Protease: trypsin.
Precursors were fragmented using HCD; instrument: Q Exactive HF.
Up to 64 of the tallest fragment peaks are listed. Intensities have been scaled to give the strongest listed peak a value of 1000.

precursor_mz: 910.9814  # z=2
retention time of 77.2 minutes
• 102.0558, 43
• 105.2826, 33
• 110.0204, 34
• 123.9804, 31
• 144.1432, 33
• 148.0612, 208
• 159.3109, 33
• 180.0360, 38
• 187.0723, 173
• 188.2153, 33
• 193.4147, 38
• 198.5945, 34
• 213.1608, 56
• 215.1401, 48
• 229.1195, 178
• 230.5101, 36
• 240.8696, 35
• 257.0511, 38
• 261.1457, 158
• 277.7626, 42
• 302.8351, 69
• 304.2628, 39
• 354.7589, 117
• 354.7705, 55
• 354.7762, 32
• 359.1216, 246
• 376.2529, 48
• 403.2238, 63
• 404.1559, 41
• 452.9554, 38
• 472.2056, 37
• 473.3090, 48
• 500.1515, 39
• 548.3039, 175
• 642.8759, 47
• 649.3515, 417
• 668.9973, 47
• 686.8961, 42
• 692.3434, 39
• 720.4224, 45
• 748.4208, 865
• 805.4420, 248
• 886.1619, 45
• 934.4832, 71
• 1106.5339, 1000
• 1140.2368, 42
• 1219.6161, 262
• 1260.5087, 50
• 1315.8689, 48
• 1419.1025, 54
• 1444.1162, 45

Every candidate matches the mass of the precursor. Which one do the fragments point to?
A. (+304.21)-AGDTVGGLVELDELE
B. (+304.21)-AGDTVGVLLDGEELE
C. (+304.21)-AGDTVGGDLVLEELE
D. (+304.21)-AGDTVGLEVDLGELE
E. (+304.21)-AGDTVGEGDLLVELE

Option: E; peptide: (+304.21)-AGDTVGEGDLLVELE. Matches (b and y ions) = 7 for A, 7 for B, 7 for C, 7 for D and 10 for E.

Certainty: 0.99
Annotated peaks:
  1106.5339 b9
  748.4208 b5
  649.3515 b4
  1219.6161 b10
  805.4420 b6
  359.1216 internal GEGD
  148.0612 y1
  229.1195 internal DL
  548.3039 b3
  187.0723 internal GE
  261.1457 y2
  934.4832 b7
  213.1608 internal LV
  376.2529 b1
  720.4224 a5
  102.0558 Imm-E